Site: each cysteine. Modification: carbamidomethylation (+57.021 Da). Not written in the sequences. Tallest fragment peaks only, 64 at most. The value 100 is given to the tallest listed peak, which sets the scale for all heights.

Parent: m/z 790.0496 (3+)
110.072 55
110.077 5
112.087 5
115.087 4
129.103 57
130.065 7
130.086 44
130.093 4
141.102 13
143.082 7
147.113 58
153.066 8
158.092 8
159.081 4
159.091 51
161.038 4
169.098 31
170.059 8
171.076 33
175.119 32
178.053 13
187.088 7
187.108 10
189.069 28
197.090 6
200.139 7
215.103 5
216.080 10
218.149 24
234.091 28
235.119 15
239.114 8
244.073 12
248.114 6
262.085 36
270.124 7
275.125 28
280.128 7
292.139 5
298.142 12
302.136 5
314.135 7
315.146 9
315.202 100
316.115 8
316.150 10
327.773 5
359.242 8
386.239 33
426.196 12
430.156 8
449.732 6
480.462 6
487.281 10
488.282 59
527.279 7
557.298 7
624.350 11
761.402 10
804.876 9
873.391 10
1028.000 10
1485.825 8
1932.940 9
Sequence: CTWQLGRPASESPHHHTAPAK
Reliability: fairly high
Could also be: n/a
Formula: C102H154N34O30S
Theoretical neutral mass: 2367.1291 Da
Precursor mass error: -0.9 ppm
Protein: Cystathionine beta-synthase (CBS, P35520)
Protein's organism: Homo sapiens
Neutral mass: 2367.127 Da
Stretches of unproven order: C1-T2, W3-P13
Assignments:
- imm(H), 110.072
- imm(R-17), 112.087
- y1-18, 129.103
- y1-17, 130.086
- internal-PA-28, 141.102
- y1, 147.113
- imm(W), 159.091
- internal-PA, 169.098
- y2-18, 200.139
- y2, 218.149
- a2, 234.091
- internal-PH, 235.119
- internal-HT, 239.114
- b2-18, 244.073
- b2, 262.085
- internal-HH, 275.125
- internal-ESP, 314.135
- internal-WQ, 315.146
- y3, 315.202
- y4, 386.239
- b3-18, 430.156
- y8(2+), 449.732
- y5, 487.281
- y6, 624.350
- y7, 761.402

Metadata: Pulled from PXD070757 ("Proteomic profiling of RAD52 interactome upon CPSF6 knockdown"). Biological source: Homo sapiens. Sample conditions: strain: HEK293T; material: cells; genotype: control shRNA; extract: anti-FLAG immunoprecipitation. Digestion enzyme: trypsin. The instrument in this experiment was Q Exactive; ions were fragmented by HCD.